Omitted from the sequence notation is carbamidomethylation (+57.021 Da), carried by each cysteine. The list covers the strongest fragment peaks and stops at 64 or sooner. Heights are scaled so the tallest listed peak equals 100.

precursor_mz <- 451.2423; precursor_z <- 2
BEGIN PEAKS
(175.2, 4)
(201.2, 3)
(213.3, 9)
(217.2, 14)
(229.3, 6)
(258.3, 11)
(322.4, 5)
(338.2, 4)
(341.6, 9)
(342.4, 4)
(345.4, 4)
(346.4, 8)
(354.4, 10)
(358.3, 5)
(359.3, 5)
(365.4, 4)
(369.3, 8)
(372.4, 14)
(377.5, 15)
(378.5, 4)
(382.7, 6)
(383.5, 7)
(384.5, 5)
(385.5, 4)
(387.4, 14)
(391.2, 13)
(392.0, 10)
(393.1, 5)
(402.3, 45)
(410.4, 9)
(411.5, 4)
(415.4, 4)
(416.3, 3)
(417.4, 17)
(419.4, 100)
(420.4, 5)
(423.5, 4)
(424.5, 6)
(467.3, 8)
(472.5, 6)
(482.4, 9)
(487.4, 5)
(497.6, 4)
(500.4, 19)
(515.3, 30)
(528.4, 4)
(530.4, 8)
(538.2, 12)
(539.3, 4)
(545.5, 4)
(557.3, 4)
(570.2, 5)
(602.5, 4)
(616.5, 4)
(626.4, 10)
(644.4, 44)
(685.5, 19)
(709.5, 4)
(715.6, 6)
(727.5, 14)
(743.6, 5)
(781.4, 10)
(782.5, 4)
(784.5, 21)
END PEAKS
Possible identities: {"TGVELGKPT": "confident, 99%"}
Modified residues: none; Mass error: -23.9 ppm; Matched intensity: 37%; Backbone bonds with an ion: 6 of 8; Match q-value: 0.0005; Source protein: Filamin-A (FLNA, P21333); Cleavage: one end was not made by the enzyme
Annotation: y2 217.2 | y3 345.4 | y4 402.3 | y5 515.3 | y6 644.4 | y7^2+ 372.4 | b3 258.3 | b4 387.4 | b5 500.4 | b6 557.3 | b7 685.5 | y6-H2O 626.4 | b4-H2O 369.3 | b8^2+ or y8-H2O^2+ 392.0

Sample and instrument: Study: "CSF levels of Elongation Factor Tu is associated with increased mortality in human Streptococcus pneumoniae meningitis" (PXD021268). Material from Homo sapiens was analysed. Sample conditions: material: cerebrospinal fluid; clinical group: pneumococcal meningitis; time: hospital admission, before antibiotics. The protease here was trypsin. Run on LTQ Orbitrap, fragmented with CID. Expect fragment mass errors of up to 0.5 m/z.